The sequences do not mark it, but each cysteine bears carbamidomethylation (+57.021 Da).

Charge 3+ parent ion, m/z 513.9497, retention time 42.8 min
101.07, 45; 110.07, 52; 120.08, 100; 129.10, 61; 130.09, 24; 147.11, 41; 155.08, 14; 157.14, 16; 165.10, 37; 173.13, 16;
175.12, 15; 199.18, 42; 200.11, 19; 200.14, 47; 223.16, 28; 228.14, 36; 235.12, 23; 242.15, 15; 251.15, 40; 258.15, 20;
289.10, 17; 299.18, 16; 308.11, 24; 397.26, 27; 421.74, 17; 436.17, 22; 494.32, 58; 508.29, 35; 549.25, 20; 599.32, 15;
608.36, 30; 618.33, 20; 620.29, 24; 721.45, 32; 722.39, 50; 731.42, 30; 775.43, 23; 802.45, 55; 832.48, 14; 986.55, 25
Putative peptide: FCQLAAQINPHLK (99%)
Mods: only the fixed ones
Calculated mass: 1538.8028 Da
Explained intensity: 45%
Cleavages seen: 8 of 12
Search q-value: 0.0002
Protein: Putative 2-succinyl-6-hydroxy-2,4-cyclohexadiene-1-carboxylate synthase (menH, A0A7Z8CZD5)
Species: Carnobacterium divergens
Observed mass: 1538.827 Da
Residues the ladder does not order: F1-C2, L4-A5, A6-Q7, H11-L12
Assignments: 101.07 = Imm-Q, 110.07 = Imm-H, 120.08 = Imm-F, 129.10 = y1-H2O+, 130.09 = y1-NH3+, 147.11 = y1+, 308.11 = b2+, 397.26 = y3+, 436.17 = b3+, 494.32 = y4+, 608.36 = y5+, 620.29 = b5+, 721.45 = y6+, 832.48 = y7-NH3+

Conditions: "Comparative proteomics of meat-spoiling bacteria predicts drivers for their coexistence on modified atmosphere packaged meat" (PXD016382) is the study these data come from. Recorded for this sample: material: bacterial cells; medium: meat simulation medium; time: exponential growth phase. Proteins were cut into peptides with trypsin. MS/MS on Q Exactive HF-X, fragmentation by HCD.